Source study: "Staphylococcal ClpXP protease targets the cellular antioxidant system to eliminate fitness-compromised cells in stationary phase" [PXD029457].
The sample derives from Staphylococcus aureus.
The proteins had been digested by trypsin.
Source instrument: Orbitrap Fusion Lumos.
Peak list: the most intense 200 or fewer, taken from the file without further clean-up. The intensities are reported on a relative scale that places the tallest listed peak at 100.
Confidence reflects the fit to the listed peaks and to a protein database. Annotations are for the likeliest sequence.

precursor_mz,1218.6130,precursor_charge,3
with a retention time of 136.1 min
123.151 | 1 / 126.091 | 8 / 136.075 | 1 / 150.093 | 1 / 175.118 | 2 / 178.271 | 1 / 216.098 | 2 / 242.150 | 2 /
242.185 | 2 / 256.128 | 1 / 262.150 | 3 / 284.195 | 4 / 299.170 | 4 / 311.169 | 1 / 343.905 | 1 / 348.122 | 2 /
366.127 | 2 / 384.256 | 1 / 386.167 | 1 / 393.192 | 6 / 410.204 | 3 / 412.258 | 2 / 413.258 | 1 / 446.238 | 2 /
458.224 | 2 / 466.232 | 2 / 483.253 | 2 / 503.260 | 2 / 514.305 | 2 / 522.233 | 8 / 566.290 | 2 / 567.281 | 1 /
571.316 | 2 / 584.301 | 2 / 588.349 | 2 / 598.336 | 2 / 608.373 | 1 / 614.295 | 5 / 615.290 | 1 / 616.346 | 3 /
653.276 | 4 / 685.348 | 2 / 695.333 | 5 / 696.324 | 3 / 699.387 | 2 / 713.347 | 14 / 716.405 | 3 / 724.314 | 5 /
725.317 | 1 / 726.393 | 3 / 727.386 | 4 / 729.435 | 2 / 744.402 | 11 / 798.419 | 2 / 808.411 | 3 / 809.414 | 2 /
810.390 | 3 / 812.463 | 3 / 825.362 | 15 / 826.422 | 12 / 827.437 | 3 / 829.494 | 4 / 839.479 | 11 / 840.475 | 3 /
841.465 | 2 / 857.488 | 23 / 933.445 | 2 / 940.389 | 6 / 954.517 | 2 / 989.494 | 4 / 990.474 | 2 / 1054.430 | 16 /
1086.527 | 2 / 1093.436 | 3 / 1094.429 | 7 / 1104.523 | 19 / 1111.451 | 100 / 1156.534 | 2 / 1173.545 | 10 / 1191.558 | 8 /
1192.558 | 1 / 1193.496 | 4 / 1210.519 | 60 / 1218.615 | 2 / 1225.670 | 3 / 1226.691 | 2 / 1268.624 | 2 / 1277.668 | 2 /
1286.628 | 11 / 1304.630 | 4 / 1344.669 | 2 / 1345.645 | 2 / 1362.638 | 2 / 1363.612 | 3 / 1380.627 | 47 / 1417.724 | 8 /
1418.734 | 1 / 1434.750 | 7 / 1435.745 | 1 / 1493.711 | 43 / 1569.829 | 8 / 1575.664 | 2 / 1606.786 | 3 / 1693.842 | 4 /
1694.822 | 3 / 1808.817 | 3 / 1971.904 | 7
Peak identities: 126.091 (Imm-K(ac)-NH3), 136.075 (Imm-Y), 175.118 (y1), 216.098 (internal NT), 242.150 (b2), 256.128 (internal PGT), 262.150 (y2), 284.195 (internal IK(+42.01)), 299.170 (b3), 348.122 (internal EMS), 366.127 (internal YDS), 386.167 (internal VGND), 393.192 (y3), 412.258 (b4), 458.224 (internal LNTE), 483.253 (internal PGTLN), 522.233 (y4), 584.301 (internal PGTLNT), 653.276 (y5), 716.405 (a8), 724.314 (y6), 725.317 (y6 isotope), 726.393 (b8-H2O), 727.386 (b8-NH3), 744.402 (b8), 825.362 (y7), 829.494 (a9), 839.479 (b9-H2O), 857.488 (b9), 940.389 (y8), 1054.430 (y9), 1093.436 (y10-H2O), 1094.429 (y10-NH3), 1111.451 (y10), 1193.496 (y11-NH3), 1210.519 (y11), 1218.615 (precursor^3), 1363.612 (y12-NH3), 1380.627 (y12), 1493.711 (y13), 1569.829 (b16), 1606.786 (y14), 1693.842 (y15), 1971.904 (y17)
Peptide: LQGLGAGFIPGTLNTEIYDSIIK(+42.01)VGNDTAMEMSR (90%)
PTMs: acetylation on K23
Precursor mass error: +1.5 ppm
Explained intensity: 69%
Bonds covered: 22 of 33
Organism: Staphylococcus aureus
Neutral mass: 3652.817 Da
Residues the ladder does not order: L1-Q2, G5-F8, P10-E16, Y18-D19